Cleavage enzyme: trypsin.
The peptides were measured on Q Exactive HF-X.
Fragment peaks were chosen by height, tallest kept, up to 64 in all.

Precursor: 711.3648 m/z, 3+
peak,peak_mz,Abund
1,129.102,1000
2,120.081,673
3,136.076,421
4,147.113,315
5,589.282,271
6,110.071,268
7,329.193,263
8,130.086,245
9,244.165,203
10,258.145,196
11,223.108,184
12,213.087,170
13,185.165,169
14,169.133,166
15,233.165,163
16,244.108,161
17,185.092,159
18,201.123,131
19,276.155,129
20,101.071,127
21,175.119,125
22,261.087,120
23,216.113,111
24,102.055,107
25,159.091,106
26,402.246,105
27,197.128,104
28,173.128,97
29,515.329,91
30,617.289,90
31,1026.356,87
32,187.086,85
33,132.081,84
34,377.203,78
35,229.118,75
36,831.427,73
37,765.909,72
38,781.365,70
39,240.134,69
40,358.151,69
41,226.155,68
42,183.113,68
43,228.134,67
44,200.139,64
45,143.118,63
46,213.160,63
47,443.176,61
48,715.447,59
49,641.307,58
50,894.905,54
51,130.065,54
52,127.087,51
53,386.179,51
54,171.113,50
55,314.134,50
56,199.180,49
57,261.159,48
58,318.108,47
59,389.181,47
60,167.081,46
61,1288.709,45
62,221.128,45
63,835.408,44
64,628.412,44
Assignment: GWNLMNQGTSGVKEIIQEK
Est. probability: 90%
Modifications: none
Chemical formula: C92H150N26O30S
Error: -0.3 ppm
Intensity explained: 32%
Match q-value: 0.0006
Identified fragments: 147.113 = y1 | 276.155 = y2 | 1288.709 = y12 | 765.909 = y14^2 | 831.427 = y15^2 | 244.108 = b2 | 358.151 = b3 | 129.102 = y1-18 | 130.086 = y1-17 | 258.145 = y2-18 | 216.113 = a2 | 101.071 = immonium Q | 102.055 = immonium E | 159.091 = immonium W